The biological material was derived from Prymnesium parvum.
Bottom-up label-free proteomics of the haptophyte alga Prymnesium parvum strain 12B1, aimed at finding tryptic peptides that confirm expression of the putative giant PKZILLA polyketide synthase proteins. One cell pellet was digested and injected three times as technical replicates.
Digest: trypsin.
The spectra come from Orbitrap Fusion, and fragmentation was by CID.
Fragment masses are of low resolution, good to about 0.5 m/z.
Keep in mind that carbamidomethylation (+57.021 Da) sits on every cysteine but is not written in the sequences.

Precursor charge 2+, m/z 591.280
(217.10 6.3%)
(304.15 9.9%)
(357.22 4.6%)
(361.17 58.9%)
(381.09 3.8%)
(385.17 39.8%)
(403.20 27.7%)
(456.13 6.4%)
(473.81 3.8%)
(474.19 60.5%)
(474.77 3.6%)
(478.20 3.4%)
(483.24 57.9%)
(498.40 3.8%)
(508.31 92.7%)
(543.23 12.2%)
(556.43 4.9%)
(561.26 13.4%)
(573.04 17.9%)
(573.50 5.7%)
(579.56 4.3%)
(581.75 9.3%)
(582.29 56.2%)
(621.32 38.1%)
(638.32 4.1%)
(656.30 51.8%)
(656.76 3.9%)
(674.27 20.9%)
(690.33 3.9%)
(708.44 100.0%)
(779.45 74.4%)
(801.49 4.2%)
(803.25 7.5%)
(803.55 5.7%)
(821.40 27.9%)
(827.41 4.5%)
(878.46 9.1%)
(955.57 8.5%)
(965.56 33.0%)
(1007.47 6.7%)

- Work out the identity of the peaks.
  y2 at 304.15 | y3 at 361.17 | y4 at 508.31 | y5 at 621.32 | y6 at 708.44 | y7 at 779.45 | y8 at 965.56 | y8++ at 483.24 | b2 at 217.10 | b3 at 403.20 | b4 at 474.19 | b5 at 561.26 | b6 at 674.27 | b7 at 821.40 | b8 at 878.46 | b9 at 1007.47 | y6-H2O at 690.33 | b3-H2O at 385.17 | b4-H2O at 456.13 | b5-H2O at 543.23 | b6-H2O at 656.30 | b7-H2O at 803.25 | p-H2O++ at 582.29

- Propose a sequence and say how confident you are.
  DTWASIFGER
Certainty: high, 99%

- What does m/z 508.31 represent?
  At m/z 508.31: y4, corresponding to the last 4 residues (FGER), charge 1+.